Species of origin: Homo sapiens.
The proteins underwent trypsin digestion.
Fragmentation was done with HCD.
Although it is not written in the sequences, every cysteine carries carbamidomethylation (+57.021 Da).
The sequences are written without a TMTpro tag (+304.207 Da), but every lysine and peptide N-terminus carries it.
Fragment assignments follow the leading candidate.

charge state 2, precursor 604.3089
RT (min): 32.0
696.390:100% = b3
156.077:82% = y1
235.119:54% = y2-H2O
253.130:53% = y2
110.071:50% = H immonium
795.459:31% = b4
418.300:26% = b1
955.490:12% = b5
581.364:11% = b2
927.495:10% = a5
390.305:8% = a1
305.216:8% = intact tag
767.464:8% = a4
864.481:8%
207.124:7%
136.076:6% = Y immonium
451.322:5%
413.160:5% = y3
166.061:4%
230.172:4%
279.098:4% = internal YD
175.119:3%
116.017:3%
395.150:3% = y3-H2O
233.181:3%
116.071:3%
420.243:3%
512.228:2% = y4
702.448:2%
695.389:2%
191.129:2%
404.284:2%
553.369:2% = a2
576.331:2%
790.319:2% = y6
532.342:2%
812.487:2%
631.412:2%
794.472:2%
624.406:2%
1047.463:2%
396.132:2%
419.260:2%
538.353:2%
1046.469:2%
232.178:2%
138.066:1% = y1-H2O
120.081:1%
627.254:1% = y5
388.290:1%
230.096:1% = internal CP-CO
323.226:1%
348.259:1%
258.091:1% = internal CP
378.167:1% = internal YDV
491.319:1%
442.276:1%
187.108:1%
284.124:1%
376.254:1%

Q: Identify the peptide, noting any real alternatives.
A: LYDVCPH
Match probability: 99%